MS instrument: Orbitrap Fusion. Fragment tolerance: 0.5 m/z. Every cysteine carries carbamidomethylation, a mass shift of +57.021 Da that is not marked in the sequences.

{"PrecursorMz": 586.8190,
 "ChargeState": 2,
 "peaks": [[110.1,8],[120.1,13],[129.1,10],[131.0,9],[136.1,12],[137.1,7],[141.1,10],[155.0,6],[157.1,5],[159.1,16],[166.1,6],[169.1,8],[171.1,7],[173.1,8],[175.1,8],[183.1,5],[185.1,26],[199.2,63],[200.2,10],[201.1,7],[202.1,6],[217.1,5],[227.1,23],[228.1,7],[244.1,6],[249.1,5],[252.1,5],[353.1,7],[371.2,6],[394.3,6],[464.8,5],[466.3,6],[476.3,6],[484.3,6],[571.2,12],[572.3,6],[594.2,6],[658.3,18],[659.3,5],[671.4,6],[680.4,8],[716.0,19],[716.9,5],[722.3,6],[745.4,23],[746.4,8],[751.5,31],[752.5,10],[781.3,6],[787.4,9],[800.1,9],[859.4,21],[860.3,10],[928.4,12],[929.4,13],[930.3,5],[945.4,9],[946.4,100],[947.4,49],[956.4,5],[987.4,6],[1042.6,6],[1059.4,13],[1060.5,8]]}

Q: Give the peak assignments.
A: 185.1 y1, 371.2 y2, 484.3 y3, 571.2 y4, 658.3 y5, 745.4 y6, 859.4 y7, 946.4 y8, 1059.4 y9, 227.1 b2, 353.1 y2-H2O, 466.3 y3-H2O, 928.4 y8-H2O, 929.4 y8-NH3, 671.4 b7-H2O, 199.2 a2, 159.1 imm W, 572.3 y4 isotope, 659.3 y5 isotope, 746.4 y6 isotope, 860.3 y7 isotope, 930.3 y8-NH3 isotope, 947.4 y8 isotope, 1060.5 y9 isotope

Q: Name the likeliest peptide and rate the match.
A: LLSNSSSLWR(+10), probability 99%